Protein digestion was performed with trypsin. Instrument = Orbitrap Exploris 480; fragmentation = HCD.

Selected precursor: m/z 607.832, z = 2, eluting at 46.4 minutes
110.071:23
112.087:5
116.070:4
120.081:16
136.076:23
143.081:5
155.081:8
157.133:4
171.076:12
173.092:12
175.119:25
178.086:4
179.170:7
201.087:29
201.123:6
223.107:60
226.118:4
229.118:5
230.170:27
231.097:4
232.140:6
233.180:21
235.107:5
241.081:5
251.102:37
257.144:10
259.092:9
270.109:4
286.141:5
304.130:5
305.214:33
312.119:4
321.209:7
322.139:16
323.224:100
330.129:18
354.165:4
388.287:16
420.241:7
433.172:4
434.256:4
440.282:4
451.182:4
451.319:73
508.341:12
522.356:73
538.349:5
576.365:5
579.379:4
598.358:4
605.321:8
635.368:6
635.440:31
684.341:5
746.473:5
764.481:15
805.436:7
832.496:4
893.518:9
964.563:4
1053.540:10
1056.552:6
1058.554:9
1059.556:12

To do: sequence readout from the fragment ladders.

The neutral mass of the precursor (m/z 607.832, 2+) is 1213.649 Da.

The y ladder begins at 19.018 (water plus a proton) and is read from the C-terminus:
y1 451.319: +432.301 = K(+304.21)
y2 522.356: +71.037 = A
y3 635.440: +113.084 = L/I
y4 764.481: +129.041 = E
y5 893.518: +129.037 = E
y6 964.563: +71.045 = A
Gap between the last y ion and the whole peptide (MH+): 250.09 = a gap that fits S + Y (order open)

Series: b; read from: N-terminus; start: a proton (1.007):
b2 251.102: +250.095 = a gap that fits S + Y (order open)
b3 322.139: +71.037 = A
b4 451.182: +129.043 = E

Combined: [250.095]AEELAK[TMTpro]. These steps give only the mass of each gap. Any L could be I.

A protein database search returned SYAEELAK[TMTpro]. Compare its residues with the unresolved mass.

- SY: calculated 250.095, observed 250.095
The whole peptide comes to 1213.652 Da, against 1213.649 measured.

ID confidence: very high
Fragment annotation: 451.32: y1 | 522.36: y2 | 223.11: a2 | 251.10: b2 | 305.21: cleaved tag | 635.44: y3 | 136.08: imm. Y | 330.13: internal AEE | 322.14: b3 | 764.48: y4 | 893.52: y5 | 746.47: y4-H2O | 304.13: b3-H2O | 433.17: b4-H2O | 964.56: y6 | 451.18: b4 | 312.12: internal AEE-H2O